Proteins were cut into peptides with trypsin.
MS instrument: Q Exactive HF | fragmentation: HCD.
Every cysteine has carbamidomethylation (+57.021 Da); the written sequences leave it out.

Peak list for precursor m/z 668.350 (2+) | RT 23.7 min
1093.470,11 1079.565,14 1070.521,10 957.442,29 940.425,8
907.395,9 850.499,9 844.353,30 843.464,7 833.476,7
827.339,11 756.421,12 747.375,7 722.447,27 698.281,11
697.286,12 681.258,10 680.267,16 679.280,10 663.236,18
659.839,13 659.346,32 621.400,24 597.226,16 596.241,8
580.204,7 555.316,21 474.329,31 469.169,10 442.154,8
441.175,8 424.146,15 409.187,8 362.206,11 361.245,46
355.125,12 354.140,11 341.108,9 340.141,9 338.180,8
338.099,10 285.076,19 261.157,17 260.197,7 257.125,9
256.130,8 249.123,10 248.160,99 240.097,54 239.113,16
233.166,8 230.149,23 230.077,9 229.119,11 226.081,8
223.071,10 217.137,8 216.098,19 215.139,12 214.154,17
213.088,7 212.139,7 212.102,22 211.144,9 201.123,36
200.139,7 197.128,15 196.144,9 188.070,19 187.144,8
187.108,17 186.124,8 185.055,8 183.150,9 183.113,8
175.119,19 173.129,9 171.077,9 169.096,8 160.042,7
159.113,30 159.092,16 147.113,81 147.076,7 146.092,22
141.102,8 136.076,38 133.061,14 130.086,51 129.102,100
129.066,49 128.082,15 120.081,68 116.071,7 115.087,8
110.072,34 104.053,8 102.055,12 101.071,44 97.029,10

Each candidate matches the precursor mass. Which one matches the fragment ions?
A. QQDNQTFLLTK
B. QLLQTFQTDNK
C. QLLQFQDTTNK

QQDNQTFLLTK, labeled A. b and y ion matches: 9 for A, 2 for B and 3 for C.

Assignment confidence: 0.99
Labelled peaks:
129.10  y1-H2O
248.16  y2
147.11  y1
120.08  imm F
240.10  b2-NH3
130.09  y1-NH3
361.25  y3
101.07  a1
659.35  prec-H2O^2
474.33  y4
844.35  b7-H2O
957.44  b8-H2O
722.45  y6
621.40  y5
230.15  y2-H2O
261.16  internal FL
597.23  b5-NH3
239.11  b2-H2O
197.13  internal LT-H2O
1079.57  y9
659.84  prec-NH3^2
697.29  b6-H2O
355.13  b3-NH3
215.14  internal LT
698.28  b6-NH3
362.21  internal TFL
354.14  b3-H2O
469.17  b4-NH3
1070.52  b9-H2O
249.12  internal TF
257.13  b2
230.08  internal DN
850.50  y7
596.24  b5-H2O
233.17  internal FL-CO
187.14  internal LT-CO
833.48  y7-NH3